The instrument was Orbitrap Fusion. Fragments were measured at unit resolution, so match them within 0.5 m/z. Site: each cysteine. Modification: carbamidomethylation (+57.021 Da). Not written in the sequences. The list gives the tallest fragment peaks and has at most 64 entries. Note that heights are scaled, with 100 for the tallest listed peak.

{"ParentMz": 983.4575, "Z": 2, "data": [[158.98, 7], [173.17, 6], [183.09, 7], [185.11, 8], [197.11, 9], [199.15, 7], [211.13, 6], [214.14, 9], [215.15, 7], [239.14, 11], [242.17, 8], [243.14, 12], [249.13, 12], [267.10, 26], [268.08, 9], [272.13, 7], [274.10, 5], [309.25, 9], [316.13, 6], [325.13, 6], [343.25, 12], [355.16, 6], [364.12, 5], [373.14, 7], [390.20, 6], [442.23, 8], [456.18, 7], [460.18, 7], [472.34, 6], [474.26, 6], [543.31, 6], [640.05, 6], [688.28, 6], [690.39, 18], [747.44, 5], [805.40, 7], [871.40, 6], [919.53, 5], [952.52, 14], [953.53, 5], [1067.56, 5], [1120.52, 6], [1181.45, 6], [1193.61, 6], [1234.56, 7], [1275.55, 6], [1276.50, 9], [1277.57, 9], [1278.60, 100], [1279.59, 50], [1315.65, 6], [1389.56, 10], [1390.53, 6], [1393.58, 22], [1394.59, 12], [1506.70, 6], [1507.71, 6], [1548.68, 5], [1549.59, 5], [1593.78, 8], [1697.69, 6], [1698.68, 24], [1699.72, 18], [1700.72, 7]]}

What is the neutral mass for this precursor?
M = (m/z − 1.00728) × 2 = 1964.900 Da.

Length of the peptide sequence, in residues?
A total of 18 residues.

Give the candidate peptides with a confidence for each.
{"VGDTSLDPNDFDFTVTGR(+10.01)": "99%"}

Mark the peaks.
1278.60: y11+ | 1279.59: y11+ isotope | 1393.58: y12+ | 690.39: y6+ | 952.52: y8+ | 343.25: y3+ | 1394.59: y12+ isotope | 1276.50: b12+ | 242.17: y2+ | 442.23: y4+ or b5-H2O+ | 185.11: y1+ | 1593.78: y14+ | 373.14: b4+ | 460.18: b5+ | 805.40: y7+ | 272.13: b3+ | 1181.45: y10+ | 325.13: y3-H2O+ | 355.16: b4-H2O+ | 688.28: b7+ | 543.31: y5+ | 871.40: a9+ | 1067.56: y9+ | 953.53: y8+ isotope

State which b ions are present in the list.
b3, b4, b5, b7 and b12.